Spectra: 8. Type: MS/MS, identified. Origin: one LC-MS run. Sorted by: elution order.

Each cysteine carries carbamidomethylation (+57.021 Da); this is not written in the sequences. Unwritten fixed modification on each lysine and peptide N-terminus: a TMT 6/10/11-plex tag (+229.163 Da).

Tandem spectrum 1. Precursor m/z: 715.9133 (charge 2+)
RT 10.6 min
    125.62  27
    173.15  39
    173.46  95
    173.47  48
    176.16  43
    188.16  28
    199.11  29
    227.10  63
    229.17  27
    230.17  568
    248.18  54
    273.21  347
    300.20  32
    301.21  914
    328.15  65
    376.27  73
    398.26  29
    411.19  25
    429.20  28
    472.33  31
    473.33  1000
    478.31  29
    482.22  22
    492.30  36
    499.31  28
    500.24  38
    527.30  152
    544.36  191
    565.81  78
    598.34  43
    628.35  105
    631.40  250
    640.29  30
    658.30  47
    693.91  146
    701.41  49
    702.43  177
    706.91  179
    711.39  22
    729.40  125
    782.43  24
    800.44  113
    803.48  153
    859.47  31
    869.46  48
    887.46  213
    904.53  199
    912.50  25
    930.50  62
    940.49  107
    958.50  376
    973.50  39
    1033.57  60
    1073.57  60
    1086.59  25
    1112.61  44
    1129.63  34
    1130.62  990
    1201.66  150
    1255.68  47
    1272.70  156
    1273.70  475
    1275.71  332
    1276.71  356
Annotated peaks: {"y1 +K": 376.27, "y2 +P": 473.33, "y3 +A": 544.36, "y4 +S": 631.40, "y5 +A": 702.43, "y6 +T": 803.48, "y7 +T": 904.53, "y8 +E": 1033.57, "y9 +P": 1130.62, "y9 2+": 565.81, "b1 +A": 301.21, "b2 +P": 398.26, "b3 +E": 527.30, "b4 +T": 628.35, "b5 +T": 729.40, "b6 +A": 800.44, "b7 +S": 887.46, "b8 +A": 958.50, "y9-H2O": 1112.61, "b5-H2O": 711.39, "b6-H2O": 782.43, "b7-H2O": 869.46, "b8-H2O": 940.49, "a1": 273.21, "a3": 499.31, "a7": 859.47, "a8": 930.50, "precursor-H2O 2+": 706.91, "internal PE-CO": 199.11, "internal PE": 227.10, "internal PET": 328.15, "internal PETT": 429.20, "internal PETTA": 500.24, "tag ion": 230.17}
Possible identities:
* APETTASAPK, probability 0.99
Elemental formula: C57[13C]8H109N13[15N]2O20 | Taxon: Chaetomium thermophilum

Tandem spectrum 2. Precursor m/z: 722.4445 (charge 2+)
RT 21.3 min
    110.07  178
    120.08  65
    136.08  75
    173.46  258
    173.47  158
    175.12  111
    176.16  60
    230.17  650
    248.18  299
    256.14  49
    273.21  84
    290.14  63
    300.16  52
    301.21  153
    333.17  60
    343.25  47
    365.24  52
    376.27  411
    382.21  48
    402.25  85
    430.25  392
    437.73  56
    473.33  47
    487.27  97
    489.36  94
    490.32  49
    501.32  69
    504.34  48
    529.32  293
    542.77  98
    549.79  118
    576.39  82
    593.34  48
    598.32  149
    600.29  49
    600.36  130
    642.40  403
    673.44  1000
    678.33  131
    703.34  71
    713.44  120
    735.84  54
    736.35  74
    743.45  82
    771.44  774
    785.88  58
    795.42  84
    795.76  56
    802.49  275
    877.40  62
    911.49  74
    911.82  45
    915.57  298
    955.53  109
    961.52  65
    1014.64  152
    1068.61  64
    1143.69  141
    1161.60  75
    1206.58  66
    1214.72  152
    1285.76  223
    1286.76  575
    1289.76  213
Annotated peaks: {"y1 +K": 376.27, "y2 +L": 489.36, "y3 +S": 576.39, "y4 +P": 673.44, "y5 +E": 802.49, "y6 +L": 915.57, "y7 +V": 1014.64, "y8 +Q[Deamidated]": 1143.69, "b1 +A": 301.21, "b2 +Q[Deamidated]": 430.25, "b3 +V": 529.32, "b4 +L": 642.40, "b5 +E": 771.44, "b7 +PS": 955.53, "b8 +L": 1068.61, "a1": 273.21, "a2": 402.25, "a3": 501.32, "a5": 743.45, "precursor-H2O 2+": 713.44, "tag ion": 230.17}
Possible identities:
* AQ[Deamidated]VLEPSLK, probability 0.99
Elemental formula: C60[13C]8H116N12[15N]2O19 | Taxon: Chaetomium thermophilum

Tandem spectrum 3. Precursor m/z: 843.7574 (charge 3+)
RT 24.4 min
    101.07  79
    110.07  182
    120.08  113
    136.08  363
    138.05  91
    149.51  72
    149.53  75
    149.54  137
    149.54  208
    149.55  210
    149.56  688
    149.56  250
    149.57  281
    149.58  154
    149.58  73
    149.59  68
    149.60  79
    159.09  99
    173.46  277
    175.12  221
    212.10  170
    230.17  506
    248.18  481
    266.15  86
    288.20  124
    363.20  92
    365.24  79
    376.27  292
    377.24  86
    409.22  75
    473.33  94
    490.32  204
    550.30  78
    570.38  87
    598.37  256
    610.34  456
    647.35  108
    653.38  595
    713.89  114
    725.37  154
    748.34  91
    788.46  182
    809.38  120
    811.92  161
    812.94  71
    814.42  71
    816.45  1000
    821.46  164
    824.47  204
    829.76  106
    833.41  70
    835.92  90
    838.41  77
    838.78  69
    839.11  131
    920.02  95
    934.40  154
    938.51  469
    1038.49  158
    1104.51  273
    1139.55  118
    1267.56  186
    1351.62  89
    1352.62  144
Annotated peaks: {"y1 +R": 175.12, "y2 +I": 288.20, "y5 +HAN": 610.34, "y6 +N[Deamidated]": 725.37, "y9 +PTD": 1038.49, "y10 +T": 1139.55, "y12 +PD": 1351.62, "b1 +F": 377.24, "b2 +L": 490.32, "b3 +Y": 653.38, "b4 +Y": 816.45, "a4": 788.46, "internal PPA": 266.15, "internal PPPA": 363.20, "imm. H": 110.07, "imm. F": 120.08, "imm. Y": 136.08, "tag ion": 230.17, "y12 iso1": 1352.62}
Possible identities:
* FLYYPPPAPDTPTDN[Deamidated]HANIR, probability 0.98
Elemental formula: C114[13C]4H170N27[15N]O34 | Taxon: Chaetomium thermophilum

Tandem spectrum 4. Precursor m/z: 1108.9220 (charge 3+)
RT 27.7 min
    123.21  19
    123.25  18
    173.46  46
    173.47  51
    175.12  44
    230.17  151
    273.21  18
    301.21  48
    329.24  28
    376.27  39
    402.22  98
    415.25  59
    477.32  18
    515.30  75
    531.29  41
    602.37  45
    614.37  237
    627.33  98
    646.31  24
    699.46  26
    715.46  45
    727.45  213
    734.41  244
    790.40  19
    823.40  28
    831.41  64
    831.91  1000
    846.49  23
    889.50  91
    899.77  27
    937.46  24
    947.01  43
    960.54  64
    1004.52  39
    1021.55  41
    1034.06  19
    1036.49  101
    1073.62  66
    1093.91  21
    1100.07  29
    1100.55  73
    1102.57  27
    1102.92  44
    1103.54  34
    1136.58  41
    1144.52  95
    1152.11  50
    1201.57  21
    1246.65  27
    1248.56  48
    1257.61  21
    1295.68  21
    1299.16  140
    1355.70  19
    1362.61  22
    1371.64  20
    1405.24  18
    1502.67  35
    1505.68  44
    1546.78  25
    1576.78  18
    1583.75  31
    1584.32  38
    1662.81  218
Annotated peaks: {"y1 +K": 376.27, "y2 +T": 477.32, "y4 +PC": 734.41, "y7 +TSV": 1021.55, "y8 +D": 1136.58, "y12 2+": 889.50, "y13 2+ +D": 947.01, "y14 2+ +D": 1004.52, "y19 2+": 1299.16, "y20 2+ +I": 1355.70, "y21 2+ +V": 1405.24, "b2 +GD": 402.22, "b3 +I": 515.30, "b4 +V": 614.37, "b5 +I": 727.45, "b12": 1546.78, "b17 2+": 1152.11, "b20 2+ +TSV": 1295.68, "a5": 699.46, "precursor-NH3 3+": 1102.92, "tag ion": 230.17}
Possible identities:
* GDIVIPTLYDDDGNKIDTSVPCTK at M+1, probability 0.99
Elemental formula: C137[13C]12H242N31[15N]3O48S | Taxon: Chaetomium thermophilum

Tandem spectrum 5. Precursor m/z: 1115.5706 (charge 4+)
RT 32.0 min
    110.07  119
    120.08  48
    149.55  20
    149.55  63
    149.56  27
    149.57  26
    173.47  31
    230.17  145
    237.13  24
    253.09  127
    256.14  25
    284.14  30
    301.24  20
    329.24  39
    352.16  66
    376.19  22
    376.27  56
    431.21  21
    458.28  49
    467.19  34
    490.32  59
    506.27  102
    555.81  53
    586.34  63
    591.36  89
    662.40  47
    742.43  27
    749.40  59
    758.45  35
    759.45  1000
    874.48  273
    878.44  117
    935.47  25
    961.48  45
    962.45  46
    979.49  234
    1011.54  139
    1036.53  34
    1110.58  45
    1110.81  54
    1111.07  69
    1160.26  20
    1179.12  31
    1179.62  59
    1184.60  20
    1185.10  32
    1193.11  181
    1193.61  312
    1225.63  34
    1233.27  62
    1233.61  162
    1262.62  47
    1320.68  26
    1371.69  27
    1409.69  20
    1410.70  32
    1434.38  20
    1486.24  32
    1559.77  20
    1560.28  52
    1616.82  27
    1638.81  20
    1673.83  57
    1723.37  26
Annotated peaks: {"y1 +K": 376.27, "y2 +N": 490.32, "y3 +T": 591.36, "y4 +A": 662.40, "y5 +P": 759.45, "y6 +D": 874.48, "y7 +H": 1011.54, "y7 2+": 506.27, "y8 2+ +V": 555.81, "y9 +D": 1225.63, "y17 2+": 1036.53, "y27 3+": 1193.61, "b1 +V": 329.24, "b2 +E": 458.28, "b3 +Q": 586.34, "b4 +Y": 749.40, "b5 +E": 878.44, "b6 +T": 979.49, "b8 +PW": 1262.62, "b9 +F": 1409.69, "b15 2+": 1193.11, "b21 2+": 1486.24, "b22 2+ +F": 1559.77, "b24 2+ +ID": 1673.83, "b25 2+ +V": 1723.37, "b27 3+ +HD": 1233.27, "y5-NH3": 742.43, "y15-H2O 2+": 935.47, "b6-H2O": 961.48, "b15-NH3 2+": 1184.60, "a1": 301.24, "internal VH": 237.13, "internal HD": 253.09, "internal PW-CO": 256.14, "internal PW": 284.14, "internal DVH": 352.16, "internal FID": 376.19, "internal PWF": 431.21, "internal DVHD": 467.19, "imm. H": 110.07, "imm. F": 120.08, "tag ion": 230.17, "b15-NH3 2+ iso1": 1185.10, "b27 3+ iso1": 1233.61, "b9 iso1": 1410.70, "b22 2+ iso1": 1560.28}
Possible identities:
* VEQYETPWFIDNEFKPSATTEFIDVHDPATNK at M+3, probability 0.99
Elemental formula: C196[13C]12H306N43[15N]3O62 | Taxon: Chaetomium thermophilum

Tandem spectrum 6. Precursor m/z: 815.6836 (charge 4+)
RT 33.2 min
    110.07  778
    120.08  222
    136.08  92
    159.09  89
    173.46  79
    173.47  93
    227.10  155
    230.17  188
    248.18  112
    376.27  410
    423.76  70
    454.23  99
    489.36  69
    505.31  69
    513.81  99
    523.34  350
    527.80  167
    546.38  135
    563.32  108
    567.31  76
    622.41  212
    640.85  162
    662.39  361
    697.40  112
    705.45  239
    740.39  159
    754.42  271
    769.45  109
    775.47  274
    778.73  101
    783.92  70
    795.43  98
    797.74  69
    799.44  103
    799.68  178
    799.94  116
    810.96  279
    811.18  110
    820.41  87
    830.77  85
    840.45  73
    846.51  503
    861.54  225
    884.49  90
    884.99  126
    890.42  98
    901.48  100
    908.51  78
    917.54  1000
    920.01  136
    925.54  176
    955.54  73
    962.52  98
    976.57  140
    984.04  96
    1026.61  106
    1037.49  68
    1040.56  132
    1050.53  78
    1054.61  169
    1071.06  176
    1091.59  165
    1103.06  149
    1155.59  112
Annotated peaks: {"y1 +K": 376.27, "y2 +F": 523.34, "y3 +V": 622.41, "y4 +M[Oxidation]": 769.45, "y6 +GV": 925.54, "y7 +N[Deamidated]": 1040.56, "y8 +D": 1155.59, "y18 2+": 1103.06, "b2 +FW": 563.32, "b3 +V": 662.39, "b4 +I": 775.47, "b5 +A": 846.51, "b6 +A": 917.54, "b7 +H": 1054.61, "b7 2+": 527.80, "b9 2+ +PE": 640.85, "b10 2+ +I": 697.40, "b11 2+ +N": 754.42, "b12 2+ +L": 810.96, "b13 2+ +F": 884.49, "b14 2+ +A": 920.01, "b15 2+ +A": 955.54, "b16 2+ +G": 984.04, "b18 3+ +HD": 740.39, "b19 3+ +N[Deamidated]": 778.73, "b20 3+ +G": 797.74, "b21 3+ +V": 830.77, "y4-CH4SO": 705.45, "y6-CH4SO": 861.54, "y6-NH3": 908.51, "y7-CH4SO": 976.57, "y8-CH4SO": 1091.59, "y18-CH4SO 2+": 1071.06, "a7": 1026.61, "precursor-CH4SO 4+": 799.44, "precursor-NH3 4+": 811.18, "internal PE": 227.10, "internal PEIN": 454.23, "internal PEINL": 567.31, "imm. H": 110.07, "imm. F": 120.08, "imm. W": 159.09, "tag ion": 230.17, "precursor-CH4SO 4+ iso1": 799.68, "precursor-CH4SO 4+ iso2": 799.94, "b13 2+ iso1": 884.99}
Possible identities:
* FWVIAAHPEINLFAAGHDN[Deamidated]GVM[Oxidation]VFK at M+1, probability 0.90
Elemental formula: C148[13C]8H230N34[15N]2O38S | Taxon: Chaetomium thermophilum

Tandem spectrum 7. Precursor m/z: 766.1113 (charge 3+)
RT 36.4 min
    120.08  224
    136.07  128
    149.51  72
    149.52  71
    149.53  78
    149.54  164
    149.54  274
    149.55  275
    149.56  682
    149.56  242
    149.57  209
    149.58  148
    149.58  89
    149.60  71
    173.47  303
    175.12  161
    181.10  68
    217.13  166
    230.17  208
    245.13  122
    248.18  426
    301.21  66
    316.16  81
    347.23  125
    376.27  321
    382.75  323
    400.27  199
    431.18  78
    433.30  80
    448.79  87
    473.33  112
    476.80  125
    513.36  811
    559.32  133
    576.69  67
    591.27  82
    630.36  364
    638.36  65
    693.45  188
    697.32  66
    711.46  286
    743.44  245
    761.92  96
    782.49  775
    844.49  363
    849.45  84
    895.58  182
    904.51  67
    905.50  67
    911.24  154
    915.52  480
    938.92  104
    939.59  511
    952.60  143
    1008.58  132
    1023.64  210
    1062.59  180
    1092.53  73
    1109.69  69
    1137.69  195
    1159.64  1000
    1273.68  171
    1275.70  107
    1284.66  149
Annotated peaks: {"y1 +R": 175.12, "y5": 559.32, "y6 +A": 630.36, "y7 +I": 743.44, "y8 +T": 844.49, "y9 +A": 915.52, "y10 +F": 1062.59, "y11 +P": 1159.64, "y12 +N": 1273.68, "b1 +A": 301.21, "b2 +V": 400.27, "b3 +I": 513.36, "b5 +PT": 711.46, "b6 +A": 782.49, "b7 +L": 895.58, "b8 +G": 952.60, "b9 +A": 1023.64, "b10 +N": 1137.69, "b5-H2O": 693.45, "internal PF-CO": 217.13, "internal PF": 245.13, "internal PFA": 316.16, "imm. F": 120.08, "tag ion": 230.17}
Possible identities:
* AVIPTALGANPFATIAALAER, probability 0.99
Elemental formula: C102[13C]4H175N26[15N]O29 | Taxon: Chaetomium thermophilum | Cleavage: one end was not made by the enzyme

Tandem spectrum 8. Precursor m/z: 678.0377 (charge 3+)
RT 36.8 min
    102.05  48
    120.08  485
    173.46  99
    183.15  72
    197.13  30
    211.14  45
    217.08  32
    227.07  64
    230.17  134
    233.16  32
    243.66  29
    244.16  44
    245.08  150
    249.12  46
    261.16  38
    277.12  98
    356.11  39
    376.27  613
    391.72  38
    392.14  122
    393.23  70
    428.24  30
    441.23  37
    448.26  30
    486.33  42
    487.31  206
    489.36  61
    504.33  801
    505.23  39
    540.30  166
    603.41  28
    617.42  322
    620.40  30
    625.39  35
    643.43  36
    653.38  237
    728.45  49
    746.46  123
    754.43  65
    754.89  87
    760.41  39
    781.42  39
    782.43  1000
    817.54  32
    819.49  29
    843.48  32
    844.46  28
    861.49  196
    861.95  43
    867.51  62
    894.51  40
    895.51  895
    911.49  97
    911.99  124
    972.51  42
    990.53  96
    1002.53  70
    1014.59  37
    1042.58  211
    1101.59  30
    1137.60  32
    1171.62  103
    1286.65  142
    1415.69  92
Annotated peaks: {"y1 +K": 376.27, "y2 +Q": 504.33, "y3 +L": 617.42, "y4 +E": 746.46, "y5 +D": 861.49, "y6 +E": 990.53, "y7 +F": 1137.60, "b1 +Y": 393.23, "b2 +F": 540.30, "b3 +I": 653.38, "b4 +Q[Deamidated]": 782.43, "b5 +L": 895.51, "b6 +F": 1042.58, "b7 +E": 1171.62, "b8 +D": 1286.65, "b9 +E": 1415.69, "y2-H2O": 486.33, "y2-NH3": 487.31, "y2-NH3 2+": 244.16, "y4-H2O": 728.45, "y5-H2O": 843.48, "y5-NH3": 844.46, "y6-H2O": 972.51, "a3": 625.39, "a4": 754.43, "a5": 867.51, "a6": 1014.59, "internal ED-CO": 217.08, "internal ED-H2O": 227.07, "internal FI-CO": 233.16, "internal ED": 245.08, "internal FE-CO": 249.12, "internal FI": 261.16, "internal FE": 277.12, "internal FED": 392.14, "internal LFED": 505.23, "imm. E": 102.05, "imm. F": 120.08, "tag ion": 230.17}
Possible identities:
* YFIQ[Deamidated]LFEDELQK, probability 0.99
Elemental formula: C91[13C]8H148N16[15N]2O27 | Taxon: Chaetomium thermophilum

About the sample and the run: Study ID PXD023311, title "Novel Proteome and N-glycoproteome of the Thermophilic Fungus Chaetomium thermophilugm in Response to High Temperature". Taxon: Thermochaetoides thermophila. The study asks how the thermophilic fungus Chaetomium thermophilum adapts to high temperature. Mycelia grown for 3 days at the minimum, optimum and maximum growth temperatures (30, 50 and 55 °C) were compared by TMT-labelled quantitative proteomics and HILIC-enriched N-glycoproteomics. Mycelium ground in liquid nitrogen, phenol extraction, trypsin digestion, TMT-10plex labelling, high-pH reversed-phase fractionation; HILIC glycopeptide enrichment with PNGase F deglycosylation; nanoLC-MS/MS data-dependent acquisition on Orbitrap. The sample: strain: CGMCC 3.17990; material: mycelium; medium: CCM medium; time: 3 days growth; temperature: 30, 50 and 55 °C mixed in one TMT set; fraction: 16. Proteins were digested with trypsin. Instrument = Q Exactive Plus; fragmentation = HCD.